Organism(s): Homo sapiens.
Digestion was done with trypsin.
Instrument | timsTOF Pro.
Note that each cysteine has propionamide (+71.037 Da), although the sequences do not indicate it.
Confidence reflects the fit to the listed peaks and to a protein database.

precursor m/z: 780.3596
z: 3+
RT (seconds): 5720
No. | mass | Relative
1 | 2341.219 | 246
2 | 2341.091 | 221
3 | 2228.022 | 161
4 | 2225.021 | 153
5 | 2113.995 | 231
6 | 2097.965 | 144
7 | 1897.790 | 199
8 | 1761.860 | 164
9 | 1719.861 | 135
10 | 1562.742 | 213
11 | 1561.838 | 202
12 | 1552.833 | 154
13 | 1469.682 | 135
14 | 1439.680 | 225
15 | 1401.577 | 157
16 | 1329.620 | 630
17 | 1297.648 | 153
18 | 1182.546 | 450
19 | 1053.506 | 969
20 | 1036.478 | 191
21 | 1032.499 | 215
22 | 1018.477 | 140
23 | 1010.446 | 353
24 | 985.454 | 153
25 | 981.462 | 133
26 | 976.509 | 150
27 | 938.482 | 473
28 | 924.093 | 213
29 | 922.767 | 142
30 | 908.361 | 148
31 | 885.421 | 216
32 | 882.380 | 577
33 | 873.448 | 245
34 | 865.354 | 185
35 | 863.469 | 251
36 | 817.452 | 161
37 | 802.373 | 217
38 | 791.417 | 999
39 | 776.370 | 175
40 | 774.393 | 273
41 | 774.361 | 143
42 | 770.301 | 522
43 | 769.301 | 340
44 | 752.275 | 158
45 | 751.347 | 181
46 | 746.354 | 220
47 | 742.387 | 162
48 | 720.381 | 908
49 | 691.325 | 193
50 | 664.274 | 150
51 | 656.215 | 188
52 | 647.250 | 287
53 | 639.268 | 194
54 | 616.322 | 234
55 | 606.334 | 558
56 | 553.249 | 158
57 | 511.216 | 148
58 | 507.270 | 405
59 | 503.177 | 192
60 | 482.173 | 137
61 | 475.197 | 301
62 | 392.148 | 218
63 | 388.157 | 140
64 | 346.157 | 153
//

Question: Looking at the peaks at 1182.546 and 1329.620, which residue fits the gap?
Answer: Here the gap is 147.074, a match for phenylalanine (F) with its residue mass of 147.068.

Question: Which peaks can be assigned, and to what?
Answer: 392.148 int(FED) | 482.173 b4 | 507.270 y4 | 606.334 y5 | 656.215 b5 | 720.381 y6 | 752.275 b6-17 | 769.301 b6 | 774.361 p-18^3 | 774.393 y7-17 | 791.417 y7 | 865.354 b7-17 | 882.380 b7 | 938.482 y8 | 1010.446 b8 | 1036.478 y9-17 | 1053.506 y9 | 1182.546 y10 | 1329.620 y11 | 1401.577 b11 | 1439.680 y12-18

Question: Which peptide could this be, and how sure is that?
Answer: YGM(ox)NCLIQFEDFANVNAFR [99%]

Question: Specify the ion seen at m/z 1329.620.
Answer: The ion observed at m/z 1329.620 is y11. It represents the last 11 residues (FEDFANVNAFR), charge 1+.

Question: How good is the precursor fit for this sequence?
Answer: The m/z should be 780.3576 in theory, so the error is +2.5 ppm.